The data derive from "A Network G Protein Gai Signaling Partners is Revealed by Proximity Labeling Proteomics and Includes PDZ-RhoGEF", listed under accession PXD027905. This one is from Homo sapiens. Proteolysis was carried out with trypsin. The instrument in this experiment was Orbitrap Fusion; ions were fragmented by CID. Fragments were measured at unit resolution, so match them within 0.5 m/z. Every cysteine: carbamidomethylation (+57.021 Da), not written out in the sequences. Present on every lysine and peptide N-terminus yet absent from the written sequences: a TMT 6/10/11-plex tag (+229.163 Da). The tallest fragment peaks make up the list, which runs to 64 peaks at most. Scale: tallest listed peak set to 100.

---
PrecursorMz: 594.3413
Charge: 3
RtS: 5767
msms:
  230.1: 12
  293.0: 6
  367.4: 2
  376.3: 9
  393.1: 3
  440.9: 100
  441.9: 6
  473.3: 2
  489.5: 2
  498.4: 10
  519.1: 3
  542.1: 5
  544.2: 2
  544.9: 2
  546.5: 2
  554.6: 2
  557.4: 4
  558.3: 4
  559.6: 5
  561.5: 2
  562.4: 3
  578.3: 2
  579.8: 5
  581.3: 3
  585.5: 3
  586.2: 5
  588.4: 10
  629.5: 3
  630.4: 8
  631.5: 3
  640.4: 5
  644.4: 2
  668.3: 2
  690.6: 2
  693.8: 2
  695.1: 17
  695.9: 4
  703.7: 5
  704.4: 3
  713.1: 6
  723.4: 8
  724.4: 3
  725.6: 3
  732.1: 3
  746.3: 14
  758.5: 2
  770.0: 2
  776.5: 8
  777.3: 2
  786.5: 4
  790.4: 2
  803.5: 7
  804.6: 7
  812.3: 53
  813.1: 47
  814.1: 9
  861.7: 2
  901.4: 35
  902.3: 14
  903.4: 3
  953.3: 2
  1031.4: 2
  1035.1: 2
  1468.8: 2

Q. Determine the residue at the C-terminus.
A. K = lysine.

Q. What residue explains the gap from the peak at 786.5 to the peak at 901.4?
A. It works out to 114.9, which fits aspartate (D) (residue mass 115.0).

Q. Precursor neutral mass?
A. The expression (m/z − 1.00728) × 3 evaluates to 1780.002 Da.

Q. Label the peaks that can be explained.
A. 376.3: y1; 393.1: b1; 440.9: y3++; 489.5: y4-H2O++; 498.4: y4++; 588.4: precursor-H2O+++; 629.5: a3; 644.4: y6++; 695.1: y7++; 703.7: b7++; 786.5: b4; 901.4: b5; 902.3: b5 isotope

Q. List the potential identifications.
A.
1. YTYEDFKK - almost certain, 99%

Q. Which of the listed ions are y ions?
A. y1, y3, y4, y6 and y7.

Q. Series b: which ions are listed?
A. b1, b4, b5 and b7.